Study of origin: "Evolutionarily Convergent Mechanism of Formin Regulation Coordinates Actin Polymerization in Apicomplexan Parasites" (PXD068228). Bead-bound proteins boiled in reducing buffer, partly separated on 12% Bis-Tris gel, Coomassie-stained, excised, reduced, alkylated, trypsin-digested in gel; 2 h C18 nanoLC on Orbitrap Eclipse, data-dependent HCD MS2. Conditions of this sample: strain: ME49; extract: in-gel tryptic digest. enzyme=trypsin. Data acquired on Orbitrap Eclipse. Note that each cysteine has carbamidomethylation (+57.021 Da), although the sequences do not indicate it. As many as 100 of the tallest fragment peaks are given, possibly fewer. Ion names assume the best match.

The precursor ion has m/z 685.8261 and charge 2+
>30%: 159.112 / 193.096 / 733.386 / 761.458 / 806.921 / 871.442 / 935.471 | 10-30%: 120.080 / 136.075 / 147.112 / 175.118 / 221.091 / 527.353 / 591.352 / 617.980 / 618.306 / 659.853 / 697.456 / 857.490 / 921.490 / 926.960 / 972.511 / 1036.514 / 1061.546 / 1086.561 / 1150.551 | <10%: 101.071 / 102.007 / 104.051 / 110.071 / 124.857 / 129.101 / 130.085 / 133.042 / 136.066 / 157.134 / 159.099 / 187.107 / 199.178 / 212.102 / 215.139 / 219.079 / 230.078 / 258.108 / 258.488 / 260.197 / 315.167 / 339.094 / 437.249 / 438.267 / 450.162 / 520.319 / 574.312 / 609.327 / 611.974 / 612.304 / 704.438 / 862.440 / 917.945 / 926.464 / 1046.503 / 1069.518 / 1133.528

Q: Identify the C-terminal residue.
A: Lysine (K).

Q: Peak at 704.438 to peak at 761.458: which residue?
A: The gap amounts to 57.020; the matching residue is glycine (G) at residue mass 57.021.

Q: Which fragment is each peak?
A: y1 +K 147.112; y2 +I 260.197; y4 +M[Oxidation]L 520.319; y5 +A 591.352; y6 +I 704.438; y7 +G 761.458; y8 +C 921.490; y9 +D 1036.514; y10 +N 1150.551; b2 +GY 221.091; b4 +ND 450.162; y1-H2O 129.101; y1-NH3 130.085; y5-CH4SO 527.353; y7-CH4SO 697.456; y8-CH4SO 857.490; y9-CH4SO 972.511; y10-CH4SO 1086.561; y10-NH3 1133.528; a2 193.096; M immonium 104.051; C(cam) immonium 133.042; Y immonium 136.075

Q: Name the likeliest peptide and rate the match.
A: GYNDCGIAM[Oxidation]LIK (99%)
Apparently also in the isolation window: SVQEFFTRPINYHVYR, 3+, precursor 686.02. Ions: y1 175.118; b2 187.107; b3 315.167; y3 437.249; y4 574.312; y8 1061.546